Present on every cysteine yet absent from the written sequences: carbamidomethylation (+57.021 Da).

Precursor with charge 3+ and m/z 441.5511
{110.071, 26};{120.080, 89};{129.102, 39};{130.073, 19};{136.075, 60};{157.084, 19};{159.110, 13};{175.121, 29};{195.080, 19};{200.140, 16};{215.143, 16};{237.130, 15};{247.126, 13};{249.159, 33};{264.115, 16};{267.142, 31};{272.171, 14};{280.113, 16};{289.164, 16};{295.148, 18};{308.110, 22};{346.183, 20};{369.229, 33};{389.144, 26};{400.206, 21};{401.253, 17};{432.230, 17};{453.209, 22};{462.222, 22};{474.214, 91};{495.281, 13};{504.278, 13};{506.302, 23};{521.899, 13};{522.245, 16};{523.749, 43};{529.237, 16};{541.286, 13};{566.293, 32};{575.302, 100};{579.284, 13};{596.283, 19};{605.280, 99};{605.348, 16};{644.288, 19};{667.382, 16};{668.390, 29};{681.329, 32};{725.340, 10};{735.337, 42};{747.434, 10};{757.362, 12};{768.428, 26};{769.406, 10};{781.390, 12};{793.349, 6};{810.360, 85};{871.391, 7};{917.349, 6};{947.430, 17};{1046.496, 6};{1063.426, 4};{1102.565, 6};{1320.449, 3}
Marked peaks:
| m/z | ion |
|---|---|
| 175.121 | y1 |
| 453.209 | y3 |
| 566.293 | y4 |
| 681.329 | y5 |
| 810.360 | y6 |
| 947.430 | y7 |
| 474.214 | y7++ |
| 1046.496 | y8 |
| 523.749 | y8++ |
| 605.280 | y9++ |
| 757.362 | b6 |
| 793.349 | y6-NH3 |
| 596.283 | y9-H2O++ |
| 495.281 | b4-H2O |
| 249.159 | a2 |
| 529.237 | YVHE internal |
| 110.071 | Imm-H |
| 136.075 | Imm-Y |
Peptide candidates:
- LYVHEDIYDR, very high, 99%
Calculated mass: 1321.6303 Da; Mass error: +0.9 ppm; Share of listed intensity explained: 40%; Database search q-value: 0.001; Source protein: Aldehyde dehydrogenase domain-containing protein (A0A1Z5LI79); Location: 299-308; Protein's organism: Ornithodoros moubata; Residues whose order the peaks leave open: Y8-D9

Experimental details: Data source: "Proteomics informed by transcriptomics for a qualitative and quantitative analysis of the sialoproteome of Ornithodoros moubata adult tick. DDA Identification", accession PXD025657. Sample organism: Ornithodoros moubata. The sample: material: saliva; time: adult. The digest was prepared with trypsin. Instrument: TripleTOF 6600.